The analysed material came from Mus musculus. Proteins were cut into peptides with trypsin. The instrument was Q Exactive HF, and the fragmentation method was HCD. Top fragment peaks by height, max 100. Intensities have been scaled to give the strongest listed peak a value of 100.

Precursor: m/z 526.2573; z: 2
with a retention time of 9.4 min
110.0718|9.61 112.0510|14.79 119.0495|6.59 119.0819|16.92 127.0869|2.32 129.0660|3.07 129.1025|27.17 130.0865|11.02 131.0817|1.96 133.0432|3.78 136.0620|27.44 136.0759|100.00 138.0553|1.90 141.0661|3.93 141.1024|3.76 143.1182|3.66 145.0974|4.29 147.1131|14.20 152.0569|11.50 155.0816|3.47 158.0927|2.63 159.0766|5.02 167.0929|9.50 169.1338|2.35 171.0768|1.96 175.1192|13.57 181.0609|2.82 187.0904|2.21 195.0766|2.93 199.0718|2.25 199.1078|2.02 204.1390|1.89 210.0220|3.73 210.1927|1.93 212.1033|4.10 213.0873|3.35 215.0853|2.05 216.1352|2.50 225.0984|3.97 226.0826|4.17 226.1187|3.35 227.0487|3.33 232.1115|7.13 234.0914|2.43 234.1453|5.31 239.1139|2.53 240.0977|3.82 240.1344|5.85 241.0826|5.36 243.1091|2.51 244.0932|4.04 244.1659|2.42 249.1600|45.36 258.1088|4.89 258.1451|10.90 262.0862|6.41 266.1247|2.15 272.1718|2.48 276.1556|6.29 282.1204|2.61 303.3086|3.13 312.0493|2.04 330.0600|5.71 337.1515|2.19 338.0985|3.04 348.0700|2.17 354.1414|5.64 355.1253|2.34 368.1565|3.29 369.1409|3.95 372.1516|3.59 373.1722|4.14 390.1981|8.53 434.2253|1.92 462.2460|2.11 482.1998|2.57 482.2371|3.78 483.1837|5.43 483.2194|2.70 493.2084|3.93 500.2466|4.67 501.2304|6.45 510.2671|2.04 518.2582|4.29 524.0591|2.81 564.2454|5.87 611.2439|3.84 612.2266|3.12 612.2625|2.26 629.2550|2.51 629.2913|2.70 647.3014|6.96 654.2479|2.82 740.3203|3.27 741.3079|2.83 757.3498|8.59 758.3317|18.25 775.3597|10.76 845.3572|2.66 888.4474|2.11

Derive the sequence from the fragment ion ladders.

With m/z 526.2573 and charge 2+, the precursor has a neutral mass of 1050.500 Da.

y ladder, starting at 19.018 for water plus a proton, read from the C-terminus:
y1 147.1131: +128.0953 = K
y2 276.1556: +129.0425 = E
y3 390.1981: +114.0425 = N
y4 518.2582: +128.0601 = Q
y5 647.3014: +129.0432 = E
y6 775.3597: +128.0583 = Q
y7 888.4474: +113.0877 = L/I
Last y -> MH+ (whole peptide): 163.06 = Y

Match: YIQEQNEK, calculated mass 1050.498 Da. The steps do not tell L from I, so the letters chosen there are not shown by the ladders.

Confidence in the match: 99%
Identified fragments:
* 129.1025 = y1-18
* 130.0865 = y1-17
* 136.0759 = Imm-Y
* 147.1131 = y1
* 226.0826 = internal-NE-18
* 240.0977 = internal-QE-18
* 243.1091 = internal-QN
* 244.0932 = internal-NE
* 249.1600 = a2
* 258.1088 = internal-QE
* 258.1451 = y2-18
* 276.1556 = y2
* 354.1414 = internal-EQN-18
* 372.1516 = internal-EQN
* 373.1722 = y3-17
* 390.1981 = y3
* 500.2466 = y4-18
* 501.2304 = y4-17
* 518.2582 = y4
* 629.2913 = y5-18
* 647.3014 = y5
* 757.3498 = y6-18
* 775.3597 = y6
* 888.4474 = y7